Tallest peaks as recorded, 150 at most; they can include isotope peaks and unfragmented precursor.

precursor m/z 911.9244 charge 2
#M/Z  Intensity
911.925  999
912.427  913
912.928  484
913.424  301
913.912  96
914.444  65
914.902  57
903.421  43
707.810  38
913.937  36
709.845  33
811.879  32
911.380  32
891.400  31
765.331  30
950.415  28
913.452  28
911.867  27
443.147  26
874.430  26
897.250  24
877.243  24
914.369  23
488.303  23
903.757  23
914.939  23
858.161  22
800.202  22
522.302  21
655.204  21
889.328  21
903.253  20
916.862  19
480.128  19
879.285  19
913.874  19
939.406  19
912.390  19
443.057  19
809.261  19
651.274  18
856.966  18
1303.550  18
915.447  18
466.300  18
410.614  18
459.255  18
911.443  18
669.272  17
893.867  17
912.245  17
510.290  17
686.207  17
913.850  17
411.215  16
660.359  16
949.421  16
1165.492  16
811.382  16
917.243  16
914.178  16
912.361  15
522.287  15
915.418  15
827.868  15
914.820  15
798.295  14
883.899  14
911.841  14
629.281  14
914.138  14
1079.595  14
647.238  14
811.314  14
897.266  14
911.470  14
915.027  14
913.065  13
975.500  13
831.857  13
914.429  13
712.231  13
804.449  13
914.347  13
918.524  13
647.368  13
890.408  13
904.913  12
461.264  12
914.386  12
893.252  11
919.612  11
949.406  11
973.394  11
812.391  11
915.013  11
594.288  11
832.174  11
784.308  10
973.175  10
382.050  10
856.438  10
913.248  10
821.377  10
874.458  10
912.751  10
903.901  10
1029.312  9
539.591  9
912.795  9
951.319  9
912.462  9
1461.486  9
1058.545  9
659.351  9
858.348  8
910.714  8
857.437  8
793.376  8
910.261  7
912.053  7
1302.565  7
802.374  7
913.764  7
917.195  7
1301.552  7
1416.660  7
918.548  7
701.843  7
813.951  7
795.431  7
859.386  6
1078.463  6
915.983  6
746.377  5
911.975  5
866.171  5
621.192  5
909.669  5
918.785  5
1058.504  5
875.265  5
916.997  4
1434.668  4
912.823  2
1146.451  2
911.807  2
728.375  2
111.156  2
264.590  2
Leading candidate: no reliable match
Observed mass: 1821.834 Da

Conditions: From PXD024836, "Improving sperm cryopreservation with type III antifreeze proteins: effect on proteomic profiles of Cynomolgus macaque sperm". The protease here was trypsin. The data come from timsTOF Pro.